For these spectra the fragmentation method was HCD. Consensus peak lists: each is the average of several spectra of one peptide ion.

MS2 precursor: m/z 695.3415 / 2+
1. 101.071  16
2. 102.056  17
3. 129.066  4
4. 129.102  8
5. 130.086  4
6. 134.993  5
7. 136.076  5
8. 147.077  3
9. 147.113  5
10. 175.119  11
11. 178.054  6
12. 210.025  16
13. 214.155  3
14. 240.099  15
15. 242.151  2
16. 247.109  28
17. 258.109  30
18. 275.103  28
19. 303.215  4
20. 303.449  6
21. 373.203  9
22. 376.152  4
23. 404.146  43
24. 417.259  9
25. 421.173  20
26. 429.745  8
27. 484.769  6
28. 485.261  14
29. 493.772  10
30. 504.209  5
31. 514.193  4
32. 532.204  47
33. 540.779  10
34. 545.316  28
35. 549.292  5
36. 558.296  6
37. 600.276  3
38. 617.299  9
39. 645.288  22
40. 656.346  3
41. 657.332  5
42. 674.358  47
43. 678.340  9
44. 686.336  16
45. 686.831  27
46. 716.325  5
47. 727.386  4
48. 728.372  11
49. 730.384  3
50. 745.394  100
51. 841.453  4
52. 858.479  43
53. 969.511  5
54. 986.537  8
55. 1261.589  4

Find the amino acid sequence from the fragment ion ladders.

The 2+ precursor ion, m/z 695.3415, has neutral mass 1388.668 Da.

We read the y series from the C-terminus, starting from water plus a proton (19.018):
y1 147.113: +128.095 = K
y2 303.215: +156.102 = R
y3 417.259: +114.044 = N
y4 545.316: +128.057 = Q
y5 674.358: +129.042 = E
y6 745.394: +71.036 = A
y7 858.479: +113.085 = L/I
y8 986.537: +128.058 = Q
From the last y ion to the whole peptide (MH+): 403.14 = a stretch that the mass alone does not identify

b fragments, read from the N-terminus, starting with one proton (1.007):
b ion 275.103: +274.096 = a stretch that the mass alone does not identify
b ion 404.146: +129.043 = E
b ion 532.204: +128.058 = Q
b ion 645.288: +113.084 = L/I
b ion 716.325: +71.037 = A

So far the sequence reads {274.096}EQLAEQNRK, with masses in place of the unread parts. L is written for L/I.

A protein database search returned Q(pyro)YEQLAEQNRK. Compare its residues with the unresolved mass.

Gap 274.096 -> Q(pyro)Y (274.095)
Its calculated mass is 1388.668 Da, and the precursor gives 1388.668.

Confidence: confident
Peak identities: 147.113 = y1 | 303.215 = y2 | 417.259 = y3 | 545.316 = y4 | 674.358 = y5 | 745.394 = y6 | 373.203 = y6 2+ | 858.479 = y7 | 429.745 = y7 2+ | 986.537 = y8 | 493.772 = y8 2+ | 558.296 = y9 2+ | 275.103 = b2 | 404.146 = b3 | 532.204 = b4 | 645.288 = b5 | 716.325 = b6 | 129.102 = y1-H2O | 130.086 = y1-NH3 | 656.346 = y5-H2O | 657.332 = y5-NH3 | 727.386 = y6-H2O | 728.372 = y6-NH3 | 841.453 = y7-NH3 | 969.511 = y8-NH3 | 484.769 = y8-H2O 2+ | 485.261 = y8-NH3 2+ | 549.292 = y9-H2O 2+ | 514.193 = b4-H2O | 247.109 = a2 | 376.152 = a3 | 504.209 = a4 | 617.299 = a5 | 686.336 = p-H2O 2+ | 686.831 = p-NH3 2+ | 214.155 = int QL-CO | 240.099 = int EQ-H2O | 242.151 = int QL | 258.109 = int EQ | 421.173 = int YEQ | 101.071 = imm(Q) | 102.056 = imm(E) | 136.076 = imm(Y)